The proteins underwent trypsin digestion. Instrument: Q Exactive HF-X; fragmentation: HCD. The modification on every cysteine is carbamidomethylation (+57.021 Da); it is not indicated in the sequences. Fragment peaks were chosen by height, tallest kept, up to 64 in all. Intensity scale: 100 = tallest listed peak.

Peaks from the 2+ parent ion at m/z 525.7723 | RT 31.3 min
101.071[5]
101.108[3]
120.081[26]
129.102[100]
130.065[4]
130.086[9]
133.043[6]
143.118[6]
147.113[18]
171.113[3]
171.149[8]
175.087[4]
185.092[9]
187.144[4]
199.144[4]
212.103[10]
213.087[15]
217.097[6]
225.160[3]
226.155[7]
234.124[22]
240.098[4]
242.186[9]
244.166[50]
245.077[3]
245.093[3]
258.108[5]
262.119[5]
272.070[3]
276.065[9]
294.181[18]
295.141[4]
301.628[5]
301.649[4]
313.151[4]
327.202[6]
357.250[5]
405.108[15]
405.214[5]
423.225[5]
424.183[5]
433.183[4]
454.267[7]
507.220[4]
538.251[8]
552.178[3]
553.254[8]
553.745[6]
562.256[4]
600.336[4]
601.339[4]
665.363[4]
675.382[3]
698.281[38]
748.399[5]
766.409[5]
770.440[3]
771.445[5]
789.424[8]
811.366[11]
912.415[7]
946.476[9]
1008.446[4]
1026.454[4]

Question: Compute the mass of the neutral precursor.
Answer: From (m/z − 1.00728) × 2 we get 1049.530 Da.

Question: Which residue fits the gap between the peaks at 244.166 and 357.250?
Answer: Difference 113.084, in line with leucine or isoleucine (L/I) (residue mass 113.084).

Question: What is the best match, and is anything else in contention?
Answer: NFNNGFLPK
Probability correct: 99%

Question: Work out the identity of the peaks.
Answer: 129.10 (y1-H2O), 244.17 (y2), 120.08 (immonium F), 234.12 (a2), 147.11 (y1), 130.09 (y1-NH3), 789.42 (y7), 226.16 (y2-H2O), 357.25 (y3), 262.12 (b2), 433.18 (internal FNNG), 675.38 (y6), 245.09 (b2-NH3), 101.11 (immonium K)

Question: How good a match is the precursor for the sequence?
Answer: The theoretical m/z is 525.7720, which gives an error of +0.6 ppm.

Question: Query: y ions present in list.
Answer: y1, y2, y3, y6 and y7.

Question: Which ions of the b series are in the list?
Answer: b2.

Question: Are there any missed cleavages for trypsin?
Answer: Count: 0.